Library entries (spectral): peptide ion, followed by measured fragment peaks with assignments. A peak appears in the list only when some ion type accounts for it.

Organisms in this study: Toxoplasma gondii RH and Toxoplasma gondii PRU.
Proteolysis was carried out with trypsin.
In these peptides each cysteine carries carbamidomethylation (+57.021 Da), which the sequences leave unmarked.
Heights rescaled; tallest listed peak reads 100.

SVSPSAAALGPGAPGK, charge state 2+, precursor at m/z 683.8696
x=129.103 y=5 <y1-H2O>
x=147.113 y=2 <y1>
x=157.098 y=2 <int SP-CO>
x=159.114 y=8 <a2>
x=185.093 y=5 <int SP>
x=187.108 y=10 <b2>
x=204.135 y=4 <y2>
x=212.104 y=1 <int GPG>
x=254.113 y=2 <int SPS-H2O>
x=256.130 y=7 <b3-H2O>
x=272.125 y=3 <int SPS>
x=274.140 y=4 <b3>
x=301.188 y=56 <y3>
x=327.168 y=7 <int PSAA>
x=343.162 y=2 <int SPSA>
x=372.225 y=6 <y4>
x=380.195 y=5 <int PGAPG>
x=398.204 y=12 <int PSAAA>
x=429.247 y=1 <y5>
x=526.300 y=42 <y6>
x=538.303 y=9 <y13-H2O²⁺>
x=538.794 y=1 <y13-NH3²⁺>
x=547.307 y=13 <y13²⁺>
x=583.321 y=100 <y7>
x=696.404 y=55 <y8>
x=767.445 y=62 <y9>
x=838.480 y=67 <y10>
x=909.520 y=49 <y11>
x=996.550 y=60 <y12>
x=1093.598 y=56 <y13>
x=1180.645 y=28 <y14>
Assignment confidence: very high, 99%